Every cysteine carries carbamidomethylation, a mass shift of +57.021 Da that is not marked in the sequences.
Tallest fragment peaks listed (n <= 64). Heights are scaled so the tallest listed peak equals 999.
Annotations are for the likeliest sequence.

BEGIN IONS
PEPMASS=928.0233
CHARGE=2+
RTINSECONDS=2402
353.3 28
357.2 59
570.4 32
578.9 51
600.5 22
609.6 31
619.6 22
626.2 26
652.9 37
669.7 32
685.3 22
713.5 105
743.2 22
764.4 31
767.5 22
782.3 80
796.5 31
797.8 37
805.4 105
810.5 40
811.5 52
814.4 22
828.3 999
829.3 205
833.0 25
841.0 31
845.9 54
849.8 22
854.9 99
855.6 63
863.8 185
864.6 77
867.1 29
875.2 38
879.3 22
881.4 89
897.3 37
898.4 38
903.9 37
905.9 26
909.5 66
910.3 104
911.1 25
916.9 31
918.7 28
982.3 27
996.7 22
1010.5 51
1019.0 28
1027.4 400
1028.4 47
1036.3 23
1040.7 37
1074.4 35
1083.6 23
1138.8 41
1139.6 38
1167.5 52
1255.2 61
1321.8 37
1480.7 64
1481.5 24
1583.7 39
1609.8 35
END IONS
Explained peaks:
ion	m/z
y3-H2O	357.2
a6	685.3
b6	713.5
b14^2+	805.4
b7-NH3	811.5
b7	828.3
b7 isotope	829.3
b15^2+	854.9
y9-NH3	1010.5
y9	1027.4
y9 isotope	1028.4
b10	1167.5
b13	1480.7
b13 isotope	1481.5
y14	1583.7
b14	1609.8
Suggested sequence: RDVTQLDPNKSLLEVK (0.99)
PTMs: none; Monoisotopic mass: 1854.0211 Da; Cleavages seen: 7 of 15; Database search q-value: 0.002; Order not fixed by the main ion series: R1-D2, V3-L6, P8-K10, S11-L13

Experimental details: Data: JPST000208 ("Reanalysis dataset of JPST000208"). Source species: Homo sapiens. Experimental condition: material: cultured cells; health: colorectal cancer; mixed cell lines: SW480 (non-metastatic) and SW620 (metastatic). Protein cleavage by trypsin. Recorded on LTQ Orbitrap Velos. Fragment m/z values are accurate only to about 0.5.